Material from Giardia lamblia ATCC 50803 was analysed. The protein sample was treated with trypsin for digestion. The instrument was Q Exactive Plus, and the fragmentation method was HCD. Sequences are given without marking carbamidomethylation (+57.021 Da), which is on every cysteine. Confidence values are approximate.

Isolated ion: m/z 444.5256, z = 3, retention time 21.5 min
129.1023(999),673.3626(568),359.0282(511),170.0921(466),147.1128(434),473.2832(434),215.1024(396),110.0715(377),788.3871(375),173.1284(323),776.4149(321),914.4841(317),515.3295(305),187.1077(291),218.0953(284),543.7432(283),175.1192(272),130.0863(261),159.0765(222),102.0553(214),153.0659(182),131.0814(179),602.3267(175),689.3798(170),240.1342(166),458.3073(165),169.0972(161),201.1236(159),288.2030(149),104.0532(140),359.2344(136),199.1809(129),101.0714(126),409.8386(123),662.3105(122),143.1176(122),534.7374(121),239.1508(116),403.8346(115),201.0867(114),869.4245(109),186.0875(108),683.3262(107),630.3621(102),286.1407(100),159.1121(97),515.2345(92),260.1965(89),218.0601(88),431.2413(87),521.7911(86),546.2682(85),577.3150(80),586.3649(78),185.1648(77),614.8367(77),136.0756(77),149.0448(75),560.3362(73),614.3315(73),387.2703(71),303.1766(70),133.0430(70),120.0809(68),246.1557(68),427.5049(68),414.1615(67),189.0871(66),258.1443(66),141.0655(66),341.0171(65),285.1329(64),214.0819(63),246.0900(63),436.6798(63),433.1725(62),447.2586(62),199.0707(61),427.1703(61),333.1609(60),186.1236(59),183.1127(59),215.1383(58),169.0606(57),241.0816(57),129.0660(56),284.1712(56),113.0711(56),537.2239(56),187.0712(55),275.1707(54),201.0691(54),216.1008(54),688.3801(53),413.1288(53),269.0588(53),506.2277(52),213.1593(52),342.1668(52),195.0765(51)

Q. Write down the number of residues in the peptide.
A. 11 residues in total.

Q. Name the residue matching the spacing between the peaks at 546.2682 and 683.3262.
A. The two peaks differ by 137.0580; this matches histidine (H), residue mass 137.0589.

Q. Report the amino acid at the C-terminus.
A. Lysine, symbol K.

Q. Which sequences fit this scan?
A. {"NMGCSVHDFHK": "high"}

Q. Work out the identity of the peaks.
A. immonium M 104.0532; immonium H 110.0715; immonium F 120.0809; y1-H2O 129.1023; y1-NH3 130.0863; immonium C(cam) 133.0430; y1 147.1128; a2 218.0953; b2 246.0900; y2 284.1712; y5-H2O²⁺ 333.1609; y5²⁺ 342.1668; y3 431.2413; y8-H2O²⁺ 506.2277; y8²⁺ 515.2345; y9-H2O²⁺ 534.7374; y9²⁺ 543.7432; y4 546.2682; y5 683.3262; y7 869.4245
Likely co-fragmented peptide: ISELTAQK (2+), giving b2 201.1236; y2 275.1707; y4 447.2586; y5 560.3362; y6 689.3798; y7 776.4149